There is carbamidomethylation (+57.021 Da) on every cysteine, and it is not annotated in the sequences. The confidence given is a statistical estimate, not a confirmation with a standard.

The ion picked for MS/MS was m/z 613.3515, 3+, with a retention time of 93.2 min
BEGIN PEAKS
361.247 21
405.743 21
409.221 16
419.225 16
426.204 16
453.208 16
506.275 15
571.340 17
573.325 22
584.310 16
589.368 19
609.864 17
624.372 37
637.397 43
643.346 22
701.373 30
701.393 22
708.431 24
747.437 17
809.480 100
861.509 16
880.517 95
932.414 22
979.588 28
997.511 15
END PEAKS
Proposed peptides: {"SAQTTLVASVATAYLTLK": "90%"}
Chemical formula: C82H140N20O27
Error: +7.1 ppm
Matched intensity: 54%
Bond coverage: 7 of 17
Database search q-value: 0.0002
Neutral mass: 1837.033 Da
Residues the ladder does not order: S1-V7, A8-S9, Y14-L15, T16-K18
Peak identities:
y7: 809.48
y8: 880.52
y5: 637.40
y9: 979.59
y6: 708.43
b7: 701.39
y3: 361.25
y12-H2O++: 609.86
b6-H2O: 584.31

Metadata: Digestion of the proteins employed trypsin. The instrument used was timsTOF HT.